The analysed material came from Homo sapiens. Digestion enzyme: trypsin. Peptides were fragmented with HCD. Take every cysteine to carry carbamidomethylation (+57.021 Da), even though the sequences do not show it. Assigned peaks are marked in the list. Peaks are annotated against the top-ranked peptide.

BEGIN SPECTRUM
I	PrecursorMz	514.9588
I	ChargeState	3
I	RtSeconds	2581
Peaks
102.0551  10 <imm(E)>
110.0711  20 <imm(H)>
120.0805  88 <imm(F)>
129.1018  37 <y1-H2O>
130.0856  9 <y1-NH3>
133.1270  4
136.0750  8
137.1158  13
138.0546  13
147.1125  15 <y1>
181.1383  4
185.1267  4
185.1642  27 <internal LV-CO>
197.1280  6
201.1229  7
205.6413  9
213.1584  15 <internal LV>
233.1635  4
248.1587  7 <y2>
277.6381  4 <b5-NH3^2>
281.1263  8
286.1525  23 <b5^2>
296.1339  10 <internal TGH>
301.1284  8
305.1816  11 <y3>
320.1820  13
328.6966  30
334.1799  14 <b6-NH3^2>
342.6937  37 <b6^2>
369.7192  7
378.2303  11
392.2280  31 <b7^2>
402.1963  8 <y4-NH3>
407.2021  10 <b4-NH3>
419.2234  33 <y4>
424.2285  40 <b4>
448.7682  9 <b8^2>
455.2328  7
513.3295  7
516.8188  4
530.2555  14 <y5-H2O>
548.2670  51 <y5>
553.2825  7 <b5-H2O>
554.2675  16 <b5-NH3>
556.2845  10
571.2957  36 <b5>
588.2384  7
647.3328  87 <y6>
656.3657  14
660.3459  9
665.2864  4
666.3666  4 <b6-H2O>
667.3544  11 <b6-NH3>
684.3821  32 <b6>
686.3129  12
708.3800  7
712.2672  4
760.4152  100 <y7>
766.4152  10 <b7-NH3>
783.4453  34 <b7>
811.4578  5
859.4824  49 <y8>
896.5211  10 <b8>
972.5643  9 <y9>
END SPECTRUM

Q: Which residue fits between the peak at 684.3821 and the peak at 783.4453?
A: The step is 99.0632; valine (V) has residue mass 99.0684 and matches it.

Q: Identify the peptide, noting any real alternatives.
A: KTGHFLVLVENGTK
P(correct): 99%
Not ruled out: none in contention